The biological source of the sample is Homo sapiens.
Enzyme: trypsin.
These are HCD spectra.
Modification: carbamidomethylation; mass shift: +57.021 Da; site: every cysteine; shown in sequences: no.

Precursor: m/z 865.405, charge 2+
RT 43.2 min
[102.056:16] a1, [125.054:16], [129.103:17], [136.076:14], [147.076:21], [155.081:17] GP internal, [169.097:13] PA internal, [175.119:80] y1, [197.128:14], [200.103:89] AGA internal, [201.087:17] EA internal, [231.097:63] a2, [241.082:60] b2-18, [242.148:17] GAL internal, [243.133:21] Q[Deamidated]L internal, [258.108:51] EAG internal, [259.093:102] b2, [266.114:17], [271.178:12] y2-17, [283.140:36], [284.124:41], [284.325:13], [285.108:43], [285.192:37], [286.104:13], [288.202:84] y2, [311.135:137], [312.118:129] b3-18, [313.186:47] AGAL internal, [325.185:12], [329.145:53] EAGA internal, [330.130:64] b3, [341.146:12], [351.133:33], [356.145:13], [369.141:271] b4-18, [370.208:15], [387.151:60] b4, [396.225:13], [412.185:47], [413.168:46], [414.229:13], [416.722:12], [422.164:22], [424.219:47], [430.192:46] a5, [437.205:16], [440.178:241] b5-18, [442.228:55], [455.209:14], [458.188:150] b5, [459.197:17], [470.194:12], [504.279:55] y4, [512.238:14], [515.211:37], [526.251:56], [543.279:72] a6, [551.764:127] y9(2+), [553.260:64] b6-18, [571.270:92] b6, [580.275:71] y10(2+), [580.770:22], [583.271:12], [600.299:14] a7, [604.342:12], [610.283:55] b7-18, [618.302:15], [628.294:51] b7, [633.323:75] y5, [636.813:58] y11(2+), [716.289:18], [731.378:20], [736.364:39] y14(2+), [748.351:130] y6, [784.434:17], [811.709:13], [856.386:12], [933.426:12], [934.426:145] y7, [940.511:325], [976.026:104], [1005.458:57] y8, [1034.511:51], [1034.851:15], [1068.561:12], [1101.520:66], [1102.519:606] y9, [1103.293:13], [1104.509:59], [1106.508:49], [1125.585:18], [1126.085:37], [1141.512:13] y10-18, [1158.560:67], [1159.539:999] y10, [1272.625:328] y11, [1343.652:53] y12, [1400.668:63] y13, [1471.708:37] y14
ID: EEAGALGPAWDESQ[Deamidated]LR, probability 0.99
Modifications: deamidation on Q14; Molecular formula: C74H112N20O28; Calculated monoisotopic mass: 1728.7955 Da; Protein: Hypoxia-inducible factor 1-alpha inhibitor (HIF1AN, Q9NWT6); Species: Homo sapiens; Residues the ladder does not order: S13-Q14